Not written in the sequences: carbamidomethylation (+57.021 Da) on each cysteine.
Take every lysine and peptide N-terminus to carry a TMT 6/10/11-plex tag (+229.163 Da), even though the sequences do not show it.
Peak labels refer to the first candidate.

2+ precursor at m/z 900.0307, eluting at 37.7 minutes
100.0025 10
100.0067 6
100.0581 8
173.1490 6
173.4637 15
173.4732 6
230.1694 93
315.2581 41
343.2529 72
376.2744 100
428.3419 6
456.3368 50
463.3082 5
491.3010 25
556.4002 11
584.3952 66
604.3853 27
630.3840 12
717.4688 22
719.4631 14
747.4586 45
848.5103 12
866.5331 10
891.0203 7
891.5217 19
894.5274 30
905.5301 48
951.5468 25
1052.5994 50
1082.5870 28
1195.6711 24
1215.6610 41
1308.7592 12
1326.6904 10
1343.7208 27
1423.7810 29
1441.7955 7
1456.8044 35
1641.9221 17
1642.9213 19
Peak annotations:
376.2744 y1
491.3010 y2
604.3853 y3
717.4688 y4
848.5103 y5
905.5301 y6
1052.5994 y7
1215.6610 y8
1343.7208 y9
1456.8044 y10
343.2529 b1
456.3368 b2
584.3952 b3
747.4586 b4
894.5274 b5
951.5468 b6
1082.5870 b7
1195.6711 b8
1308.7592 b9
1423.7810 b10
1326.6904 y9-NH3
315.2581 a1
428.3419 a2
556.4002 a3
719.4631 a4
866.5331 a5
891.0203 prec-H2O 2+
891.5217 prec-NH3 2+
230.1694 cleaved tag
Candidate: ILQYFGMLLDK
Probability correct: 99%
Modified residues: only the fixed ones
Molecular formula: C80[13C]8H141N15[15N]2O20S
Calculated monoisotopic mass: 1798.0469 Da
Bond coverage: 10 of 10
From protein: Clathrin heavy chain (CTHT_0072960, G0SHQ1)
Position in protein: 417-427
Taxon: Chaetomium thermophilum
Peptide ends: one end was not made by the enzyme

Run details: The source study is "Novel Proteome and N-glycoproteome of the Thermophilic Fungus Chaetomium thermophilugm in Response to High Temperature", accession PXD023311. The sample was obtained from Thermochaetoides thermophila. Sample details: strain: CGMCC 3.17990; material: mycelium; medium: CCM medium; time: 3 days growth; temperature: 30, 50 and 55 °C mixed in one TMT set; fraction: 17. The proteins underwent trypsin digestion. The mass spectrometer used was Q Exactive Plus, with HCD as the fragmentation method.